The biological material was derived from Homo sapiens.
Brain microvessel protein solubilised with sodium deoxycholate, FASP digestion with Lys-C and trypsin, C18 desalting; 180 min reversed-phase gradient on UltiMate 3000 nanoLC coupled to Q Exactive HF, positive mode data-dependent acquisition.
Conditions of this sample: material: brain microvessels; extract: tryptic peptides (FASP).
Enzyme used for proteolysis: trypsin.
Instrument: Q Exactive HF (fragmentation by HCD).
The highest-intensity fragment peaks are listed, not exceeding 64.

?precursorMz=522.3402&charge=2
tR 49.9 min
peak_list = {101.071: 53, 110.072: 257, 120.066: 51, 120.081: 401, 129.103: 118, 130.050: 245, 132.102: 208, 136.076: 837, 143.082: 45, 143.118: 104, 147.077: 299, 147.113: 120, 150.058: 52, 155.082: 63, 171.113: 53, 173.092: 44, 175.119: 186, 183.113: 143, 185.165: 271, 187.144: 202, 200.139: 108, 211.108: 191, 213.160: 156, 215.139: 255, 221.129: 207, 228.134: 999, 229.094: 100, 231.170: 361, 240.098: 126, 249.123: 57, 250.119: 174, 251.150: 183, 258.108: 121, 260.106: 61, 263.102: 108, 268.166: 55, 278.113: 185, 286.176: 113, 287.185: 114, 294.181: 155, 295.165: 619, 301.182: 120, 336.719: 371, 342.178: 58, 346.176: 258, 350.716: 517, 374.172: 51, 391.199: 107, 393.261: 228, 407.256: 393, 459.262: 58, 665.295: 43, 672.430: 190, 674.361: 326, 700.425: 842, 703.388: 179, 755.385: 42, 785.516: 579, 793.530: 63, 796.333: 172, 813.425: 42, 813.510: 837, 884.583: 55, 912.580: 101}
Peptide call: LHRPPVIVL
Confidence in the match: confident
Modifications: none
Elemental formula: C50H86N14O10
Theoretical neutral mass: 1042.6651 Da
Matched intensity: 36%
Backbone bonds with an ion: 6 of 8
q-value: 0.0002
Protein's organism: Homo sapiens
Specificity: one end was not made by the enzyme
Order not fixed by the main ion series: L1-H2
Fragment matches: 110.072 -> imm H; 132.102 -> y1; 213.160 -> y2-H2O; 231.170 -> y2; 251.150 -> b2; 294.181 -> int(PPV); 301.182 -> b5++; 350.716 -> b6++; 407.256 -> b3; 672.430 -> a6; 700.425 -> b6; 785.516 -> a7; 793.530 -> y7; 813.510 -> b7; 884.583 -> a8; 912.580 -> b8